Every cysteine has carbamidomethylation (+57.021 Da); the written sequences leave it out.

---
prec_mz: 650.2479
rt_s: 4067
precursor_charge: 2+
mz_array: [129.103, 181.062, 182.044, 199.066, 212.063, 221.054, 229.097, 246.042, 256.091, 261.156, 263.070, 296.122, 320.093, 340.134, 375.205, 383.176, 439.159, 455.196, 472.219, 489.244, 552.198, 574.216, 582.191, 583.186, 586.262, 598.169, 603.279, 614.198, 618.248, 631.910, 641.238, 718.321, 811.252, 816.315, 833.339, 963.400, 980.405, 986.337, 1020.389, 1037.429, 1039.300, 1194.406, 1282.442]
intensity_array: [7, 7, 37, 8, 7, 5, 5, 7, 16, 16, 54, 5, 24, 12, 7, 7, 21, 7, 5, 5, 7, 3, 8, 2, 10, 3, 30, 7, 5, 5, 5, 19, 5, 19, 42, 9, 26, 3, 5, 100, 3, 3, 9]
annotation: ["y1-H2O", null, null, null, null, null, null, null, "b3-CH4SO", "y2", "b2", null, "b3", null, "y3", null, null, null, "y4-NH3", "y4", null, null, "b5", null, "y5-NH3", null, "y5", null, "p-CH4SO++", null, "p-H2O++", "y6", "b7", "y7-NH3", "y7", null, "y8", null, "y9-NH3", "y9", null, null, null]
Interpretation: DM(ox)GFDDNNNNK (confidence 0.99)
Mods: oxidation on M2 | Calculated mass: 1298.4833 Da | Matched intensity: 69% | Cleavages seen: 8 of 10 | Source protein: Rho GDP-dissociation inhibitor 1 (GDI1, Q9SFC6) | Residues: 9-19 | Protein's organism: Arabidopsis thaliana | Stretches of unproven order: D1-M2, N10-K11

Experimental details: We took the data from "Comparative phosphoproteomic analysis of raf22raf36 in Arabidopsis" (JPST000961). Origin (species): Arabidopsis thaliana. The protease used was trypsin. Spectra were acquired on TripleTOF 5600.